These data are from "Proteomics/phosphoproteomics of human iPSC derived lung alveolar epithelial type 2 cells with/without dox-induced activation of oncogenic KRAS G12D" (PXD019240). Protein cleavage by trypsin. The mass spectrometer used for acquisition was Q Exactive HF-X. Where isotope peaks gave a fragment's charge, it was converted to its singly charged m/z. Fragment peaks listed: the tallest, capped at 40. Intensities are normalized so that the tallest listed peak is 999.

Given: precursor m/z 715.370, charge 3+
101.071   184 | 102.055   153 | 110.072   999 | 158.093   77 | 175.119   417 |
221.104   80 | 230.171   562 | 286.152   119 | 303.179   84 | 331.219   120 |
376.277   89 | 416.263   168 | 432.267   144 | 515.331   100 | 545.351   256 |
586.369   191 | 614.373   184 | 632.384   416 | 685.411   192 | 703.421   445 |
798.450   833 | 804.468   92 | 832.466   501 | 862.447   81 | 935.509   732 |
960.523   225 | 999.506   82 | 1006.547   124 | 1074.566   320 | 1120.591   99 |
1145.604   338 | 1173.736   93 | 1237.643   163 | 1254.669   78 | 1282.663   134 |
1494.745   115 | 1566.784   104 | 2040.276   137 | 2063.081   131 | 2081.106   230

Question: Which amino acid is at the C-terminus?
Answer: R, arginine.

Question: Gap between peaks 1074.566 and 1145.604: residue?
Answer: A gap of 71.038 fits alanine (A), residue mass 71.037.

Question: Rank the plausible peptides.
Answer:
  [TMT6plex]-TTLSAEQNAHM[Oxidation]EAVLQR	firm, 99%

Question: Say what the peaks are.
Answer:
  175.119 y1
  303.179 y2
  416.263 y3
  515.331 y4
  586.369 y5
  862.447 y7
  999.506 y8
  331.219 b1
  432.267 b2
  545.351 b3
  632.384 b4
  703.421 b5
  832.466 b6
  960.523 b7
  1074.566 b8
  1145.604 b9
  1282.663 b10
  158.093 y1-NH3
  286.152 y2-NH3
  798.450 y7-CH4SO
  935.509 y8-CH4SO
  1006.547 y9-CH4SO
  1120.591 y10-CH4SO
  614.373 b4-H2O
  685.411 b5-H2O
  1494.745 b12-CH4SO
  804.468 a6
  1254.669 a10
  101.071 immonium Q
  102.055 immonium E
  110.072 immonium H
  230.171 intact tag

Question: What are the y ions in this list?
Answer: y1, y2, y3, y4, y5, y7 and y8.

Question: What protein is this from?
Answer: Putative ribosome-binding factor A, mitochondrial (RBFA, Q8N0V3), residues 142 to 158.